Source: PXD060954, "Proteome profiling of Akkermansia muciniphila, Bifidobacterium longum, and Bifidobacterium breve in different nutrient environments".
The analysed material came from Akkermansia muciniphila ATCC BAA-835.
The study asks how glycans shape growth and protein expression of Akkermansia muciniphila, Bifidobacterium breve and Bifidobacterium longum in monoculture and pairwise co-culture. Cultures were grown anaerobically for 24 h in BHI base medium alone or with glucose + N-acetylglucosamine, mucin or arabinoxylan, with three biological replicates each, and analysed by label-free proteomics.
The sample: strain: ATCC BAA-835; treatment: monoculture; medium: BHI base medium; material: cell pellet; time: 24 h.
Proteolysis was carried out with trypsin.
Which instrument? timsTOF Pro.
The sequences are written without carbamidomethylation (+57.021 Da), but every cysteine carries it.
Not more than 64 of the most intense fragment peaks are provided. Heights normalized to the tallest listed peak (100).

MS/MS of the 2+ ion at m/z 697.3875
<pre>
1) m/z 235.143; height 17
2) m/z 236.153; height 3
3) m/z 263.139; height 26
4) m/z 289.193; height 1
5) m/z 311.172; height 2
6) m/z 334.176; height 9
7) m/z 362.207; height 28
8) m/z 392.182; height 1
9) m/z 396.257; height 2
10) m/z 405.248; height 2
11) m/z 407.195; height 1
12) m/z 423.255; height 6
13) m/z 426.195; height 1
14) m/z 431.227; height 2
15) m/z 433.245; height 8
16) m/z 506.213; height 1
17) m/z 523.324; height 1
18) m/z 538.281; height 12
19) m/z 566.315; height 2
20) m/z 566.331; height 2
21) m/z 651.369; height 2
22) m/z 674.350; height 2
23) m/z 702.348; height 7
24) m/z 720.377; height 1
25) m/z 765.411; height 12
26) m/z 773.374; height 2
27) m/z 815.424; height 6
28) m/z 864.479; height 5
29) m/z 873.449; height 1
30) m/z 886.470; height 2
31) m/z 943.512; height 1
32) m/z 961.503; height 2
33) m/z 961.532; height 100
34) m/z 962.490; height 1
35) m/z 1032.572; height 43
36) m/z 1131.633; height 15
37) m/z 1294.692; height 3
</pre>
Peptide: VYVAPVNIDYIK
Assignment confidence: firm, 99%
PTMs: none
Chemical formula: C67H104N14O18
Theoretical neutral mass: 1392.7653 Da
Precursor error: -3.5 ppm
Share of listed intensity explained: 89%
Cleavages seen: 9 of 11
From protein: DUF3313 domain-containing protein (Amuc_1105, B2UR46)
Precursor neutral mass: 1392.760 Da
Assignments:
* 235.143 = a_2
* 263.139 = b_2
* 311.172 = int(PVN)
* 334.176 = int(YVA)
* 362.207 = b_3
* 392.182 = int(IDY)
* 405.248 = y_3-H2O
* 423.255 = y_3
* 431.227 = int(YVAP)
* 433.245 = b_4
* 538.281 = y_4
* 566.331 = y_10++
* 651.369 = y_5
* 765.411 = y_6
* 864.479 = y_7
* 943.512 = y_8-H2O
* 961.532 = y_8
* 1032.572 = y_9
* 1131.633 = y_10
* 1294.692 = y_11